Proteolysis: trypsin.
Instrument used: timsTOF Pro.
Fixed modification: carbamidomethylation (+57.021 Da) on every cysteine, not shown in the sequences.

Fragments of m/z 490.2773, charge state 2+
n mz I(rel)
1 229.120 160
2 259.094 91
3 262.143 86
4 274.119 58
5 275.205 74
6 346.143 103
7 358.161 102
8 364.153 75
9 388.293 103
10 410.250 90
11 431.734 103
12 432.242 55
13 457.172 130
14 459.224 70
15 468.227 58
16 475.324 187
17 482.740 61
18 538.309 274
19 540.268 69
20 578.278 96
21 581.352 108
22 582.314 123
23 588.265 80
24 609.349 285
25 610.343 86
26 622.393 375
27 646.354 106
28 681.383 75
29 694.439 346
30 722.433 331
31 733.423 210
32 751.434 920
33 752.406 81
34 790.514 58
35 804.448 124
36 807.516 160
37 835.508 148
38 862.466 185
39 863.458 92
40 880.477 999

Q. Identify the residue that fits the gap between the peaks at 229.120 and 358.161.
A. The gap amounts to 129.041; the matching residue is glutamate (E) at residue mass 129.043.

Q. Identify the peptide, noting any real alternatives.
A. VEEFSLKK (confidence 99%)

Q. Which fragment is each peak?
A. y2 +KK 275.205, y3 +L 388.293, y4 +S 475.324, y5 +F 622.393, y6 +E 751.434, y7 +E 880.477, b2 +VE 229.120, b3 +E 358.161, y6-H2O 733.423, y7-H2O 862.466, y7-NH3 863.458, y7-H2O^2 431.734, int(EE) 259.094, int(EFS-H2O) 346.143, int(EFS) 364.153

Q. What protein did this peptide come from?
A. Isocitrate dehydrogenase [NADP] (EDS130_LOCUS19261, A0A813P863, Adineta ricciae), residues 99 to 106 (not unique: other genes encoding it, 1).

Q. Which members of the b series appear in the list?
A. b2 and b3.

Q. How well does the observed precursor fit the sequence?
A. Calculated m/z 490.2766 implies an error of +1.5 ppm.

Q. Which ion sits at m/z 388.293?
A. m/z 388.293 is identified as y3, representing the last 3 residues (LKK), charge 1+.